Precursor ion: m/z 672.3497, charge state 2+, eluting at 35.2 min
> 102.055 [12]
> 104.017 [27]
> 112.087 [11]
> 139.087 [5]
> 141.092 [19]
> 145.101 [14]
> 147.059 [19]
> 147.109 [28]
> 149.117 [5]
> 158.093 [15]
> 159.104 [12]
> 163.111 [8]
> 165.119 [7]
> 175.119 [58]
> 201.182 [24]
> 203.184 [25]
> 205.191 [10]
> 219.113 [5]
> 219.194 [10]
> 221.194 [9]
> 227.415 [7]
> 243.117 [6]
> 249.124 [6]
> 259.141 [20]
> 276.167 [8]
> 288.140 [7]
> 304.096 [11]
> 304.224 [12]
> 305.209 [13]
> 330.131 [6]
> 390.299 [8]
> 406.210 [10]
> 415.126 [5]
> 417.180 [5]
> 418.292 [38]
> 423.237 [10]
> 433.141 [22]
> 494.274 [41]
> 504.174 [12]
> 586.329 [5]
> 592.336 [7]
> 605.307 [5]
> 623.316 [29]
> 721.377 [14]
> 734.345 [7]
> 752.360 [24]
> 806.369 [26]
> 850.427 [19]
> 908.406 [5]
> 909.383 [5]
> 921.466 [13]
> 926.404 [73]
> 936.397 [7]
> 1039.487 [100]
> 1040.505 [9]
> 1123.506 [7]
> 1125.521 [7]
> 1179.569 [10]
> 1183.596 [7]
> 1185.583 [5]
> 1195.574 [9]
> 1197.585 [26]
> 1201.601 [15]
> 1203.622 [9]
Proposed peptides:
#1 [+304.2054]-IC[+71.0371]EEAFTR: 0.90
PTMs: an iTRAQ 8-plex tag on the N-terminus and propionamide on C2 | Elemental formula: C51[13C]7H94N15[15N]O18S | Theoretical neutral mass: 1342.6858 Da | Mass error: -0.7 ppm | Explained intensity: 49% | Backbone bonds with an ion: 7 of 7 | Precursor neutral mass: 1342.685 Da | Order not fixed by the main ion series: none
Labelled peaks:
926.404	y7
175.119	y1
494.274	y4
418.292	b1
623.316	y5
752.360	y6
433.141	int(C[+71.0371]EE)
259.141	y2-17
850.427	b4
158.093	y1-17
721.377	b3
921.466	b5
504.174	int(C[+71.0371]EEA)
102.055	E immonium
112.087	R-17 immonium
304.096	int(C[+71.0371]E)
406.210	y3-17
423.237	y3
276.167	y2
390.299	a1
592.336	b2
734.345	y6-18
330.131	int(EEA)
249.124	int(FT)
909.383	y7-17
605.307	y5-18
415.126	int(C[+71.0371]EE-18)
219.113	int(AF)
908.406	y7-18

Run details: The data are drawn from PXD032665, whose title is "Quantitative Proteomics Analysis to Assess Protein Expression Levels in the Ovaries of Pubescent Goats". Taxon: Capra hircus. Sample details: strain: Anhui white goat; material: ovary; itraq mix: prepubertal and pubertal ovaries. The protease used was trypsin. These spectra were measured on Q Exactive HF.